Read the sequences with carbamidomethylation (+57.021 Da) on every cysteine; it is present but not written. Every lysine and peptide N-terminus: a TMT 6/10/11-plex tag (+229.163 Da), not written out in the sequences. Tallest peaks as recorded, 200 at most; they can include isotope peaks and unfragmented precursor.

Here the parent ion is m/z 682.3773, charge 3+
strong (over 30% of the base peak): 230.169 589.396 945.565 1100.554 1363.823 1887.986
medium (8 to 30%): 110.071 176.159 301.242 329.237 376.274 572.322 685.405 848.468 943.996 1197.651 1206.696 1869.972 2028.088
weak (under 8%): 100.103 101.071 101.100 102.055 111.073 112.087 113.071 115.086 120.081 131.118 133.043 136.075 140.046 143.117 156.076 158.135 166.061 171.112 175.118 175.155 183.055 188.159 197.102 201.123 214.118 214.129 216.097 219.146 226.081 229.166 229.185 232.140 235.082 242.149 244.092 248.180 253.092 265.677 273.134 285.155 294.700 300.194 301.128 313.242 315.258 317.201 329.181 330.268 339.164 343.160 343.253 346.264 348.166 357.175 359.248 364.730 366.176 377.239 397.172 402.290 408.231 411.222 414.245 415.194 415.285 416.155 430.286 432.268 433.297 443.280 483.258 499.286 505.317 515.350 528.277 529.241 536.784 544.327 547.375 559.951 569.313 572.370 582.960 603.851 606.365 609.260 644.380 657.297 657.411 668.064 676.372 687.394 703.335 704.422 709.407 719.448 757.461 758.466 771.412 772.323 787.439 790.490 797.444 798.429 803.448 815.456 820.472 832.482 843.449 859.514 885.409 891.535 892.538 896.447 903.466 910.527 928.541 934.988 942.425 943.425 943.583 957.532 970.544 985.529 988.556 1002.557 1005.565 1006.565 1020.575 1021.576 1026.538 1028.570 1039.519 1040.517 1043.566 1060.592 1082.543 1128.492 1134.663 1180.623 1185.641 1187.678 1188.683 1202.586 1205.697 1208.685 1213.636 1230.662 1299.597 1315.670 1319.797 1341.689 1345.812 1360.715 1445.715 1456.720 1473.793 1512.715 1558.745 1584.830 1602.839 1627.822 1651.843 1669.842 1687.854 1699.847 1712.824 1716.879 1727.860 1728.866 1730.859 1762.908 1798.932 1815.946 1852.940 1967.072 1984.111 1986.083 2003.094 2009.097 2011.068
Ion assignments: y1 = 376.274; y3 = 589.396; y4 = 704.422; y5 = 832.482; y6 = 945.565; y7 = 1060.592; y8 = 1197.651; y9 = 1360.715; y10 = 1473.793; y11 = 1602.839; y12 = 1716.879; b1 = 329.237; b2 = 443.280; b3 = 572.322; b4 = 685.405; b5 = 848.468; b6 = 985.529; b7 = 1100.554; b8 = 1213.636; b9 = 1341.689; b10 = 1456.720; b12 = 1669.842; y1-NH3 = 359.248; y2-NH3 = 515.350; y3-NH3 = 572.370; y4-NH3 = 687.394; y5-NH3 = 815.456; y5-NH3^2+ = 408.231; y6-NH3 = 928.541; y7-NH3 = 1043.566; y8-NH3 = 1180.623; y11-H2O = 1584.830; y12-NH3 = 1699.847; b7-H2O = 1082.543; b12-H2O = 1651.843; a1 = 301.242; a2 = 415.285; a3 = 544.327; a4 = 657.411; a5 = 820.472; a6 = 957.532; a8 = 1185.641; precursor-H2O^3+ = 676.372; internal GR = 214.129; internal NE-CO = 216.097; internal NE-H2O = 226.081; internal LQ = 242.149; internal NE = 244.092; internal HD = 253.092; internal YH-CO = 273.134; internal YH = 301.128; internal NEL-H2O = 339.164; internal NEL = 357.175; internal HDL = 366.176; internal YHD = 416.155; internal LYHD = 529.241; immonium Q = 101.071; immonium E = 102.055; immonium H = 110.071; immonium R-NH3 = 112.087; immonium Y = 136.075; whole tag = 230.169; immonium H isotope = 111.073
Potential peptides:
1. VNELYHDLQDGRK (confidence 99%)
PTMs: only the fixed ones; Monoisotopic mass: 2044.1107 Da; Share of listed intensity explained: 56%; Bond coverage: 11 of 12; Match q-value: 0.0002

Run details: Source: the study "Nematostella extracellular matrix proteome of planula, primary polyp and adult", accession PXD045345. Derived from Nematostella vectensis. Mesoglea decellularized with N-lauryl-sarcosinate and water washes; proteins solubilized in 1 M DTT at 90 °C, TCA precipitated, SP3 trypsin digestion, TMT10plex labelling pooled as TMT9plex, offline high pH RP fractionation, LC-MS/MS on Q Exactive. Conditions of this sample: material: decellularized mesoglea (extracellular matrix). The digest was prepared with trypsin. The spectra were recorded on Q Exactive.